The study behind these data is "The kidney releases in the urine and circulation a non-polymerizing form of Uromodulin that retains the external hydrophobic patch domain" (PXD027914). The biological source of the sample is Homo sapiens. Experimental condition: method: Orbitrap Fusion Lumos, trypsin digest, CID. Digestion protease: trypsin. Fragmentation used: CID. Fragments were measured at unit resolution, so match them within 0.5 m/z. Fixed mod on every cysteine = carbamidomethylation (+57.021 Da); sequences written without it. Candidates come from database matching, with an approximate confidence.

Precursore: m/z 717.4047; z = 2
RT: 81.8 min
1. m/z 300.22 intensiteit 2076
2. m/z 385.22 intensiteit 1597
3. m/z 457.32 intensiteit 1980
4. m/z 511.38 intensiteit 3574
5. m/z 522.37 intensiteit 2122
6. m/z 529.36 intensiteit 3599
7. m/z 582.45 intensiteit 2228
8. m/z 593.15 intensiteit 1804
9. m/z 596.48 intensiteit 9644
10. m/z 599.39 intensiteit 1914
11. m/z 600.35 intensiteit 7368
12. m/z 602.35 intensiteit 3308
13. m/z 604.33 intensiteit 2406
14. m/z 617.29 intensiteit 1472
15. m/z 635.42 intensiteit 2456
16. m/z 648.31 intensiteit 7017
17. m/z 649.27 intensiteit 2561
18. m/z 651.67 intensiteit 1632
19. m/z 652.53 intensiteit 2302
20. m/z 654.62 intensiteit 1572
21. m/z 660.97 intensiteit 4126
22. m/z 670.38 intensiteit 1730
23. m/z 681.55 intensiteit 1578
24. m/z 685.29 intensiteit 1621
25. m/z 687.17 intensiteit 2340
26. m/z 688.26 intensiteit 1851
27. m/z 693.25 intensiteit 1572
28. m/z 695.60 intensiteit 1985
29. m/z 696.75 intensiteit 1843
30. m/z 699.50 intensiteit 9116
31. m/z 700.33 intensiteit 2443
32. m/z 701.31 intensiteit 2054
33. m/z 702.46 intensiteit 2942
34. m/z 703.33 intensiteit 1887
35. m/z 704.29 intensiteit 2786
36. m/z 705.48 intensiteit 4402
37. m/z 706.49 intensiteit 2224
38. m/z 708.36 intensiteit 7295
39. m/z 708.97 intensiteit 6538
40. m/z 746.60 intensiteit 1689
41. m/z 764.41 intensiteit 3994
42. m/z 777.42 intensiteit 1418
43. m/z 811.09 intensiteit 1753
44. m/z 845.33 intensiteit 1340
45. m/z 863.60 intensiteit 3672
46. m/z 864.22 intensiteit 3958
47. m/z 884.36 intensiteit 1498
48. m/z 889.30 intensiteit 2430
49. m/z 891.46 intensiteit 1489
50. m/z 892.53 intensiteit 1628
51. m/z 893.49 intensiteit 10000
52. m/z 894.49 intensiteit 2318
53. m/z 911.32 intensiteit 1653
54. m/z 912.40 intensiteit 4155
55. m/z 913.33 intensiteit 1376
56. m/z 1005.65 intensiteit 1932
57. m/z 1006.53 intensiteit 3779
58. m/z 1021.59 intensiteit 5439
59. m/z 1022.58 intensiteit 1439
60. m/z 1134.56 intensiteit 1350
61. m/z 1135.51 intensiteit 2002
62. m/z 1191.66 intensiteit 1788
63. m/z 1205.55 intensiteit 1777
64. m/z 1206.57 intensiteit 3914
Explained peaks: 522.37: y4; 635.42: y5; 764.41: y6; 893.49: y7; 1021.59: y8; 511.38: y8++; 1134.56: y9; 1191.66: y10; 596.48: y10++; 660.97: y11++; 300.22: b3; 670.38: b6; 912.40: b8; 385.22: a4; 708.36: parent-H2O++; 913.33: b8 isotope; 1022.58: y8 isotope
Proposed peptides:
- IEGLKEELAYLR | high
Theoretical neutral mass: 1432.7926 Da
Share of listed intensity explained: 34%
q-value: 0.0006
Source protein: Keratin, type I cytoskeletal 16 (KRT16, P08779)
Location: 241-252
Protein's organism: Homo sapiens
Order taken from the database: A9-R12